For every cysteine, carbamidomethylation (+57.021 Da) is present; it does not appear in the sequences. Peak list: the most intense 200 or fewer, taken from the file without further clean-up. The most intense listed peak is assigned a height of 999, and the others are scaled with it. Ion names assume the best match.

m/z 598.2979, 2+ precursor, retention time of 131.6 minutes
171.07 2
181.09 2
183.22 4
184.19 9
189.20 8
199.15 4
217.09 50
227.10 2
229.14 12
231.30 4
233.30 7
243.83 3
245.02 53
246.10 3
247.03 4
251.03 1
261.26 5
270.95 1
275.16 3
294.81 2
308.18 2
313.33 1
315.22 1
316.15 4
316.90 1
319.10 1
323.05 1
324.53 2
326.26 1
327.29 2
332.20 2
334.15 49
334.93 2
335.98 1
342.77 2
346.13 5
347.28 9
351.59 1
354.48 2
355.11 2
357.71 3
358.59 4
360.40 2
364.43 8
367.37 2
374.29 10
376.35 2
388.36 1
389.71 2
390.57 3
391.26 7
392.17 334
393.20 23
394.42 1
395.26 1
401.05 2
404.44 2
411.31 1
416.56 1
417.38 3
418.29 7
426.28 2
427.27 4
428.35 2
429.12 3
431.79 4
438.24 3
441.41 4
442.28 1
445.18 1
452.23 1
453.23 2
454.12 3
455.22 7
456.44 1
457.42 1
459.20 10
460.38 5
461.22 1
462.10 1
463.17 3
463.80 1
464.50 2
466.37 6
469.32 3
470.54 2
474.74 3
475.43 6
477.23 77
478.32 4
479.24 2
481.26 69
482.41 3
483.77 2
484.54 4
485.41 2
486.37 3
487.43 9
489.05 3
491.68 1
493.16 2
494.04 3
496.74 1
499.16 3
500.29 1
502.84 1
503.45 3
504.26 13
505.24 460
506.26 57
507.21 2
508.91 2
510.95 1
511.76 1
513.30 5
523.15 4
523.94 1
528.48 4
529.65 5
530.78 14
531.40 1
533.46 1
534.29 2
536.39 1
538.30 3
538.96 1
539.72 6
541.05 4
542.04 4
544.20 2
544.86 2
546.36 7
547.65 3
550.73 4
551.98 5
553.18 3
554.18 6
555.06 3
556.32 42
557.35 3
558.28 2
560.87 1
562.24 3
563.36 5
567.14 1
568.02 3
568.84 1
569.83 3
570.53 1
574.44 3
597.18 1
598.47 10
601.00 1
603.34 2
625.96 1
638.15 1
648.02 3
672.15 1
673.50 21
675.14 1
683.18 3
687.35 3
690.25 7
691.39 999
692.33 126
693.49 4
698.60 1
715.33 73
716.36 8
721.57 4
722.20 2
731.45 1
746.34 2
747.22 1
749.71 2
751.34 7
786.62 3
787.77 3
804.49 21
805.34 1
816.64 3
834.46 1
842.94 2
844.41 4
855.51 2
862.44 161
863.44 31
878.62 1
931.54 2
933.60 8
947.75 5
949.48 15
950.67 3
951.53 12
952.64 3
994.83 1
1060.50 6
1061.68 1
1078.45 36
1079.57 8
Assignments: 217.09 -> a2; 245.02 -> b2; 334.15 -> y3; 392.17 -> b3; 393.20 -> b3 iso1; 477.23 -> a4; 481.26 -> y4; 482.41 -> y4 iso1; 505.24 -> b4; 506.26 -> b4 iso1; 673.50 -> y6-18; 691.39 -> y6; 692.33 -> y6 iso1; 715.33 -> b6; 716.36 -> b6 iso1; 804.49 -> y7; 805.34 -> y7 iso1; 862.44 -> b7; 863.44 -> b7 iso1; 1078.45 -> b9; 1079.57 -> b9 iso1
Call: DEFIPIFSEV
Estimated confidence: very high, 99%
Elemental formula: C57H82N10O18 | Theoretical neutral mass: 1194.5809 Da | Precursor mass error: +0.3 ppm | Protein match: Oxysterol-binding protein homolog C23B6.01c (SPCC23B6.01c, Q9UUA1) | Residues: 381-390 | Order taken from the database: D1-E2, P5-I6, S8-E9

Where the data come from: The sample is from Schizosaccharomyces pombe OY26. Experimental condition: strain: oy26; material: whole cell lysate; extract: in-gel digest with AspN. Cleavage enzyme: Asp-N. Note that the data were acquired on LTQ Orbitrap Elite with CID fragmentation. Fragment m/z values are accurate only to about 0.5.